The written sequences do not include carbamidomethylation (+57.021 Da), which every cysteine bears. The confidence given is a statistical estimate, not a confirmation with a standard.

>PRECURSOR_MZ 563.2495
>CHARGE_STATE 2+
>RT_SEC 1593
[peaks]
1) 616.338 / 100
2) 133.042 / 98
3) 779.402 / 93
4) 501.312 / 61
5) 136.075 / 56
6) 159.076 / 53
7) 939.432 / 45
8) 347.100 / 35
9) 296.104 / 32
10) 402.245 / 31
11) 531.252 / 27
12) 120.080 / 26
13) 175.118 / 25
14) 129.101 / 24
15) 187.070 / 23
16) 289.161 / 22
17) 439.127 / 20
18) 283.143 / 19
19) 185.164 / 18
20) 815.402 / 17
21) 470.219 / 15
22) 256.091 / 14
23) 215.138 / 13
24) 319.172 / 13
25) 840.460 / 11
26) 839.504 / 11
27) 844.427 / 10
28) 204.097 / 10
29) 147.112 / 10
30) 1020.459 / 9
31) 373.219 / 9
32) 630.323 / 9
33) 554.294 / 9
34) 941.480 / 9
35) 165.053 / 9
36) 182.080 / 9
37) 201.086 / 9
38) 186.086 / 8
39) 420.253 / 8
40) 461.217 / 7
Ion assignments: 175.118 is y1 +R, 289.161 is y2 +N, 402.245 is y3 +I, 501.312 is y4 +V, 616.338 is y5 +D, 779.402 is y6 +Y, 939.432 is y7 +C, 470.219 is y7++, 187.070 is b2 +DA, 347.100 is b3 +C, 461.217 is y7-H2O++, 159.076 is a2, 439.127 is internal CYD, 133.042 is imm C(cam), 136.075 is imm Y
Peptide call: DACYDVINR (0.90)
Modifications: only the fixed ones
Elemental formula: C46H72N14O17S
Theoretical neutral mass: 1124.4921 Da
Precursor error: -6.8 ppm
Intensity explained: 67%
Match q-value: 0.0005
Protein match: Mitotic checkpoint serine/threonine-protein kinase bub-1 (bub-1, Q21776)
Observed mass: 1124.484 Da

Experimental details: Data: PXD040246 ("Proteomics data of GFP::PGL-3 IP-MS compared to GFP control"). Origin (species): Caenorhabditis elegans. Enzyme: trypsin. The spectra come from Orbitrap Exploris 480, and fragmentation was by HCD.